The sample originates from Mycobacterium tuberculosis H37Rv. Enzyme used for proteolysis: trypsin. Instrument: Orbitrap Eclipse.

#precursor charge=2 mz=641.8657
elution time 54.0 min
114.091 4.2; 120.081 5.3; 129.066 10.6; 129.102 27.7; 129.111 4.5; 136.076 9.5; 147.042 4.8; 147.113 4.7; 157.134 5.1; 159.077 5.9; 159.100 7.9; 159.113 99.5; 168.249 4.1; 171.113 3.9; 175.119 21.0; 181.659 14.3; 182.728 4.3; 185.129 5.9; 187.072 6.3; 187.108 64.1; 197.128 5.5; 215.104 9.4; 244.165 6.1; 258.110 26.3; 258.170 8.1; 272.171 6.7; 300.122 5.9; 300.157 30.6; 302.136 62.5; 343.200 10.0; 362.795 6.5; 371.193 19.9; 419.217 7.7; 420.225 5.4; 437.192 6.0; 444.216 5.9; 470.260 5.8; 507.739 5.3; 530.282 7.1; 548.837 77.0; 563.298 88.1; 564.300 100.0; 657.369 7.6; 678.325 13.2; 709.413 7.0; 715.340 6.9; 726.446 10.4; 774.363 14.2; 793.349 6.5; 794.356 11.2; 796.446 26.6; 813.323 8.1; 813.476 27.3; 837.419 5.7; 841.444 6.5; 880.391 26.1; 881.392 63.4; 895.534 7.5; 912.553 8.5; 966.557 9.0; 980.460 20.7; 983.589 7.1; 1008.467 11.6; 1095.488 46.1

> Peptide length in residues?
It has 13 residues.

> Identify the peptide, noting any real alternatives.
ADLAVSGAIGRPR [99%]

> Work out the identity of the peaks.
159.077 (a2+), 175.119 (y1+), 187.072 (b2+), 272.171 (y2+), 300.157 (b3+), 343.200 (a4+), 371.193 (b4+), 470.260 (b5+), 548.837 (y11++), 709.413 (y7-NH3+), 726.446 (y7+), 796.446 (y8-NH3+), 813.476 (y8+), 912.553 (y9+), 966.557 (y10-NH3+), 983.589 (y10+)
Looks chimeric with: SVDVSDDPSGFR (2+), giving 187.108 (b2+), 302.136 (b3+), 563.298 (y5+), 678.325 (y6+), 793.349 (y7+)